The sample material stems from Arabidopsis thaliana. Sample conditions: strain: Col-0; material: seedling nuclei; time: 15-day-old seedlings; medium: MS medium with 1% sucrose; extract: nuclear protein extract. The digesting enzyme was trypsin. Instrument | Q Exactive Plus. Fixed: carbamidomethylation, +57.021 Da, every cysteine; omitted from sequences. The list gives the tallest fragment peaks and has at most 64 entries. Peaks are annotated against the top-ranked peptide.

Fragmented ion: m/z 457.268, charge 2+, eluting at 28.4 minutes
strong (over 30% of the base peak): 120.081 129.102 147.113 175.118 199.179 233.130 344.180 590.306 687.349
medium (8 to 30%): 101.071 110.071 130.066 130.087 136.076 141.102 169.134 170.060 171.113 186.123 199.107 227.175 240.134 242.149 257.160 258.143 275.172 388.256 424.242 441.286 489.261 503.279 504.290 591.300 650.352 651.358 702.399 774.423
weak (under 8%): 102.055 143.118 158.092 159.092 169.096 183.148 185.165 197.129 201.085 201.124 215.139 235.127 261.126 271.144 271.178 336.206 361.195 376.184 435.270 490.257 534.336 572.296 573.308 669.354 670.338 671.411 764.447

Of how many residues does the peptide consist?
It has 7 residues.

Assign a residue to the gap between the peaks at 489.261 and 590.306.
Gap of 101.045 observed, consistent with residue mass 101.048 for threonine (T).

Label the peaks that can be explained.
175.12,y1 +R
361.20,y2 +W
489.26,y3 +Q
590.31,y4 +T
687.35,y5 +P
344.18,y5²⁺
227.18,b2 +LL
158.09,y1-NH3
572.30,y4-H2O
669.35,y5-H2O
670.34,y5-NH3
199.18,a2
101.07,immonium Q
159.09,immonium W

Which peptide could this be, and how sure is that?
LLPTQWR
ID confidence: firm, 99%

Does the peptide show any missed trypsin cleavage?
None present.

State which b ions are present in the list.
b2.